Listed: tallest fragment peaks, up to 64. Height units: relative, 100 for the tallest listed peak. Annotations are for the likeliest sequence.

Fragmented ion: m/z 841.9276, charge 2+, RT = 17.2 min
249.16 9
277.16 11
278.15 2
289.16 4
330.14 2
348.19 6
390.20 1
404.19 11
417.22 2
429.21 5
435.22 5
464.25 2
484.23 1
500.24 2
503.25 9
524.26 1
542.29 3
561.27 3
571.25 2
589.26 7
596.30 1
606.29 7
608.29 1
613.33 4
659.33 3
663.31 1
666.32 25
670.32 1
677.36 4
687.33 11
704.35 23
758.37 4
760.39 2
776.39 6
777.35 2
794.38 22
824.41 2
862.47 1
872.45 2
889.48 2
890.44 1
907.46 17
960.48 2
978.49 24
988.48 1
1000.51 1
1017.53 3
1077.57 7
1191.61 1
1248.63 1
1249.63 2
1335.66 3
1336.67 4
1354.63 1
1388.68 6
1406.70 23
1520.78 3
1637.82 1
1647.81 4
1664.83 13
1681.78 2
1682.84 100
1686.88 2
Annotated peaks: y2 +NR (289.16), y3 +D (404.19), y4 +V (503.25), y5 +Y (666.32), y6 +Q (794.38), y7 +L (907.46), y8 +A (978.49), y9 +V (1077.57), y10 +N (1191.61), y10²⁺ (596.30), y11 +G (1248.63), y12 +S (1335.66), y13 +A (1406.70), y14²⁺ +L (760.39), b2 +YL (277.16), b3 +A (348.19), b4 +S (435.22), b6 +GN (606.29), b8 +VA (776.39), b9 +L (889.48), b10 +Q (1017.53), y6-NH3 (777.35), y7-NH3 (890.44), y8-H2O (960.48), y12-H2O²⁺ (659.33), y13-H2O (1388.68), b4-H2O (417.22), b6-NH3 (589.26), b8-H2O (758.37), b9-NH3 (872.45), b10-NH3 (1000.51), a2 (249.16), precursor (1682.84), internal ASGN (330.14), y11 iso1 (1249.63), y12 iso1 (1336.67)
Rank 1: YLASGNVALQYVDNR [very strong, 99%]
PTMs: none
Formula: C74H115N21O24
Precursor error: -1.0 ppm
Share of listed intensity explained: 78%
Source protein: Phosphoribosylformylglycinamidine synthase (Amuc_0535, B2UP03)
Location: 162-176
Protein's organism: Akkermansia muciniphila
Observed mass: 1681.841 Da
Residues whose order the peaks leave open: N14-R15

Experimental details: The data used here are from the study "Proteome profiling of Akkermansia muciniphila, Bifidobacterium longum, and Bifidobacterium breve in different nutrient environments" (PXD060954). The sample is from Akkermansia muciniphila ATCC BAA-835. Conditions of this sample: strain: ATCC BAA-835; treatment: monoculture; medium: BHI base medium; material: cell pellet; time: 24 h. The protease used was trypsin. Instrument: timsTOF Pro.